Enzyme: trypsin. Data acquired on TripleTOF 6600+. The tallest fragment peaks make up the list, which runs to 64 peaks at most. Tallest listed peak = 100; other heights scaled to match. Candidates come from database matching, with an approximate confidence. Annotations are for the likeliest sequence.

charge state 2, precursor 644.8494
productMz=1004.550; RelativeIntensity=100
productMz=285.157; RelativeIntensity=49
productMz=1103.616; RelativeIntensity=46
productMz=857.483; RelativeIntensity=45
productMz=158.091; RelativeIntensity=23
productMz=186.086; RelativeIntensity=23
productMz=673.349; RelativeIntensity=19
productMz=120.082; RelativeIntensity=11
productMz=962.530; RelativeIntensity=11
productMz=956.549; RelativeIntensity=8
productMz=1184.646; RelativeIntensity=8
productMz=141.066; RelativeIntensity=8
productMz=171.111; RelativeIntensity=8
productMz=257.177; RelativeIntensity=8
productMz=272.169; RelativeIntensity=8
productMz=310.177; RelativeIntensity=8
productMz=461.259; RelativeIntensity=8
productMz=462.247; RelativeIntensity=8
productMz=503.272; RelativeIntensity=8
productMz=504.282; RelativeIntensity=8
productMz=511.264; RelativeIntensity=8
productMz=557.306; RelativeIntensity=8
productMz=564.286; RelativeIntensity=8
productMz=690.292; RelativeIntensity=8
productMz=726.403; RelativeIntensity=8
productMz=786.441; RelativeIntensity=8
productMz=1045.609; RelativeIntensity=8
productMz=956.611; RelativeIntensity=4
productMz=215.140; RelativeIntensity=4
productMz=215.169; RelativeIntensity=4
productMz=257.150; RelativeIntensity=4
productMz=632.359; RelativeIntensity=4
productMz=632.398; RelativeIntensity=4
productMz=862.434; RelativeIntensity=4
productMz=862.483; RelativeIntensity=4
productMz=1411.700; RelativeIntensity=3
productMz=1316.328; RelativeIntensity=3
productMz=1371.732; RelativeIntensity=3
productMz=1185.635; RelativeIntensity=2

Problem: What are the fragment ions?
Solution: {"310.177": "y_2 +YK", "673.349": "y_5 +YSI", "786.441": "y_6 +L", "857.483": "y_7 +A", "1004.550": "y_8 +F", "1103.616": "y_9 +V", "186.086": "b_2 +NA", "285.157": "b_3 +V", "158.091": "a_2", "120.082": "imm F"}

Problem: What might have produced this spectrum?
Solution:
1. NAVFALYSIYK, confident, 99%